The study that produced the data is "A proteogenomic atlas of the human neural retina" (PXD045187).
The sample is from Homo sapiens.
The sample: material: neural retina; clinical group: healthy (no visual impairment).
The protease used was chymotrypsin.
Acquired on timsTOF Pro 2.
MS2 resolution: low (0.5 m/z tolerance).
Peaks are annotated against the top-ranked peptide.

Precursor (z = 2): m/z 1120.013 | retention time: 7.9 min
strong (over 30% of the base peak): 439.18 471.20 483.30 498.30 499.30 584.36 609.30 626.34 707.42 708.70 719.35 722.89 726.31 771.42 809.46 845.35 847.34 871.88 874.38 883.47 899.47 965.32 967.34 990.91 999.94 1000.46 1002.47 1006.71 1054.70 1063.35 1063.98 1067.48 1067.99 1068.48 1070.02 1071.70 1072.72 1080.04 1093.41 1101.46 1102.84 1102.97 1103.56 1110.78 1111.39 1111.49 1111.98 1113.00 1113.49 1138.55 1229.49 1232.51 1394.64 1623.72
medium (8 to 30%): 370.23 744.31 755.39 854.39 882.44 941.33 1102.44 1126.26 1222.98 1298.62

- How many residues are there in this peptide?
  Residue count: 18.

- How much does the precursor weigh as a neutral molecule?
  Using (m/z − 1.00728) × 2, the mass is 2238.011 Da.

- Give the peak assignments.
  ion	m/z
y6	744.31
y7	845.35
y9	1101.46
y10	1229.49
b3	370.23
b4	498.30
b5	626.34
b7	882.44
b9	1138.55
b11	1394.64
b13	1623.72
b5-NH3	609.30
a7	854.39
parent-H2O++	1110.78
y9 13C	1102.44

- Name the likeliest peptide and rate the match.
  * IQQQQQQQQQQTQQNHMS: firm

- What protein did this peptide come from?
  Protein lin-7 homolog A (LIN7A, O14910), residues 216 to 233.